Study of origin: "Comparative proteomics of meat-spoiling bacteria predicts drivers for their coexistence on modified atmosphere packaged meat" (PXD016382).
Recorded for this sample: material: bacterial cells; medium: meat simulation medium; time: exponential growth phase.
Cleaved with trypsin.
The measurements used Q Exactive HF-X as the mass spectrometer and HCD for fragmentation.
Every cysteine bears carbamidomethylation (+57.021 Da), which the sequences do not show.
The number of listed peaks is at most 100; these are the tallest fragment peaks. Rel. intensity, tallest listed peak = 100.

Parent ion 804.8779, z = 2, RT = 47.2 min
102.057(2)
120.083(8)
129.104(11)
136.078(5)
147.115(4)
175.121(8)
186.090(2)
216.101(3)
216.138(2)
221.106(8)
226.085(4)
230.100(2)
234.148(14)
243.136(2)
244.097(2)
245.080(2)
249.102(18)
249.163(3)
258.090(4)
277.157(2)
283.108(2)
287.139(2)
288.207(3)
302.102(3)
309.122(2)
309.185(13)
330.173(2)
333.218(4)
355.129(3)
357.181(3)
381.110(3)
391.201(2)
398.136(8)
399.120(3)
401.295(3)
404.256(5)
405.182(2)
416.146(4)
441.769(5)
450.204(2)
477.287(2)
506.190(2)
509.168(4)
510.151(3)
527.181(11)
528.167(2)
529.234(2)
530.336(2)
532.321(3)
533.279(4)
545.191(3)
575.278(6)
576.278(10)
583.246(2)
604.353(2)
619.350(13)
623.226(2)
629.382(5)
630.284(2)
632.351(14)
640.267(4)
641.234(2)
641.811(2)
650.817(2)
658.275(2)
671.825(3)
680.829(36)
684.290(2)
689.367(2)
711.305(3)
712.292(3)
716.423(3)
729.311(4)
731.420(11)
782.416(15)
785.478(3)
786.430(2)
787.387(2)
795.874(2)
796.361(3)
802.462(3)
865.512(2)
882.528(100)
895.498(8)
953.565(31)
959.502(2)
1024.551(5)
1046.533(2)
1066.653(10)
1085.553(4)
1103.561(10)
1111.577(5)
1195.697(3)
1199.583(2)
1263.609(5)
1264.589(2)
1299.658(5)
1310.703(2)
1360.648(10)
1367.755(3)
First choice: [Gln->pyro-Glu]-QHPCGSNEWEIIR
Reliability: 99%
Could also be: none
Theoretical neutral mass: 1607.7151 Da | Intensity explained: 21% | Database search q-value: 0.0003 | Source protein: DUF951 domain-containing protein (BTBSAS_60085, A0A291BXQ3) | Location: 14-26 | Stretches of unproven order: Q1-H2, N7-E8
Peak labels: Imm-E at 102.057; y1 at 175.121; a2 at 221.106; b2 at 249.102; y2 at 288.207; y3 at 401.295; b4 at 506.190; y4 at 530.336; y11-H2O²⁺ at 671.825; y11²⁺ at 680.829; y5 at 716.423; parent-H2O²⁺ at 795.874; parent-NH3²⁺ at 796.361; y7 at 959.502; y8 at 1046.533; y9-H2O at 1085.553; y9 at 1103.561; y10 at 1263.609; y11 at 1360.648